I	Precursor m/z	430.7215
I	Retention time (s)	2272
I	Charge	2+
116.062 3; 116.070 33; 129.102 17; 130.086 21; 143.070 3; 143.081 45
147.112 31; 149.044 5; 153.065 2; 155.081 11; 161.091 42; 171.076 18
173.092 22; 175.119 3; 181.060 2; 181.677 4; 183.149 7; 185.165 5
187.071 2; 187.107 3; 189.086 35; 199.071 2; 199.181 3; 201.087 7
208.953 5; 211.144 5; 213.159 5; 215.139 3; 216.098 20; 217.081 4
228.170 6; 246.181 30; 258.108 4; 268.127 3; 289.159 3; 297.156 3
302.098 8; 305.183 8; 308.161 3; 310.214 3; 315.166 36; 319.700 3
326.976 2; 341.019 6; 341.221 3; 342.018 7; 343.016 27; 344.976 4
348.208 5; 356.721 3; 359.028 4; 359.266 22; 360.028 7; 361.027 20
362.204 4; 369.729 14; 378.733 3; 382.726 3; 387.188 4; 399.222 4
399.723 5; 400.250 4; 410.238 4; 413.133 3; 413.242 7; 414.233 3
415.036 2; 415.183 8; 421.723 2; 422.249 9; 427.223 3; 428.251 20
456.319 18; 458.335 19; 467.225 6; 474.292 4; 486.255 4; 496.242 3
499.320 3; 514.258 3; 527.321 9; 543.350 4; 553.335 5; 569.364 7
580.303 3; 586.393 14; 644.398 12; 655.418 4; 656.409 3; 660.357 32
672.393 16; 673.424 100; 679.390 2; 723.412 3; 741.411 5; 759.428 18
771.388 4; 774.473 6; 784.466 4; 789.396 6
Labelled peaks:
y1 +K: 147.112
y2 +V: 246.181
y3 +L: 359.266
y4 +D: 474.292
y6 +GE: 660.357
y7 +E: 789.396
b2 +AE: 201.087
b3 +G: 258.108
y1-18: 129.102
y1-17: 130.086
y2-18: 228.170
y7-18: 771.388
a2: 173.092
Candidate: AEGEDLVK [secure]
Share of listed intensity explained: 21%; Precursor neutral mass: 859.428 Da; Order taken from the database: none

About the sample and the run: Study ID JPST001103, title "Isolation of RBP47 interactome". organism=Arabidopsis thaliana. Experimental condition: material: leaf; extract: anti-GFP immunoprecipitate, on-bead tryptic digest. The protease used was trypsin. Spectrometer: LTQ Orbitrap.